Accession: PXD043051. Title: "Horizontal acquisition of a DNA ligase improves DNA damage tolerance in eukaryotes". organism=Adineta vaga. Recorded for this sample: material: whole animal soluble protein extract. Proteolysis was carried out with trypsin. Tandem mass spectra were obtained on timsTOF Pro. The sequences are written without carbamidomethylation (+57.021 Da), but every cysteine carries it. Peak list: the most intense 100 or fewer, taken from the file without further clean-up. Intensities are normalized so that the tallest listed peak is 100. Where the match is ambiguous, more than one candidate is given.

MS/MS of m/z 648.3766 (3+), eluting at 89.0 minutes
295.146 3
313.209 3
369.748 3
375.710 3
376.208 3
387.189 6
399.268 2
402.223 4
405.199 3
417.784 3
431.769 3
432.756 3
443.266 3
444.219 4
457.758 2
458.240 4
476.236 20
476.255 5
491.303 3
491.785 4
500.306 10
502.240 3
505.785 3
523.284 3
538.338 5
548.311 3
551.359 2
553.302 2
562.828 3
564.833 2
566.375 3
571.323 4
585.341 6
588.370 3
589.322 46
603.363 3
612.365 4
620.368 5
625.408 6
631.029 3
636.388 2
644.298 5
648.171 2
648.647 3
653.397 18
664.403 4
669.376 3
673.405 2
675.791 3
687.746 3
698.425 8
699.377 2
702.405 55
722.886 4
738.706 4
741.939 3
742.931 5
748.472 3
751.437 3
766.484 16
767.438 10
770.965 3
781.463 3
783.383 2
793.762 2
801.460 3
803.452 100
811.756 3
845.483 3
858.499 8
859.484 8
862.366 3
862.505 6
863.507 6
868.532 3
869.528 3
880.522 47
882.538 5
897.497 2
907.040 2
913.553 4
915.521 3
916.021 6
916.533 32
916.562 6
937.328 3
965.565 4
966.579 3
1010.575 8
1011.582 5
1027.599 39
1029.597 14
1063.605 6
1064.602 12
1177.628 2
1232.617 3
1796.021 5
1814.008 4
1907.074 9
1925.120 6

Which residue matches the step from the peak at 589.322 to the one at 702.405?
It works out to 113.083, which fits leucine or isoleucine (L/I) (residue mass 113.084).

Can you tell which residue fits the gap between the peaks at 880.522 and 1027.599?
The two peaks differ by 147.077; this matches phenylalanine (F), residue mass 147.068.

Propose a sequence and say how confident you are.
LNSKPLINFLTILAEEK
Confidence: confident, 99%
Not ruled out: none found

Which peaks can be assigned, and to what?
y7 803.45, y6 702.41, b8 880.52, y5 589.32, b9 1027.60, y8 916.53, y4 476.24, b6 653.40, b7 766.48, y15^2 858.50, internal PLINFL 698.43, b9-17 1010.58, b8-18 862.51, internal PLINF 585.34, y16^2 13C 916.02, y9 1063.61, y3-18 387.19, a6 625.41, b8-18 13C 863.51, b9-17 13C 1011.58, b11-18^2 612.37, y7^2 402.22, b5-17 523.28, b8-18^2 431.77, y3 405.20, b9-17^2 505.79, y13-18^2 741.94, b4 443.27, y16^2 915.52, b7-18 748.47, y10 1177.63

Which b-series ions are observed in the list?
b4, b6, b7, b8 and b9.

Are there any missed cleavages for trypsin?
Missed cleavages: none.

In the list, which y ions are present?
y3, y4, y5, y6, y7, y8, y9, y10, y15 and y16.

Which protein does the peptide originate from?
CID domain-containing protein (EDS130_LOCUS18260, A0A814LNB6, Adineta ricciae), residues 55 to 71 (not unique: other genes encoding it, 14).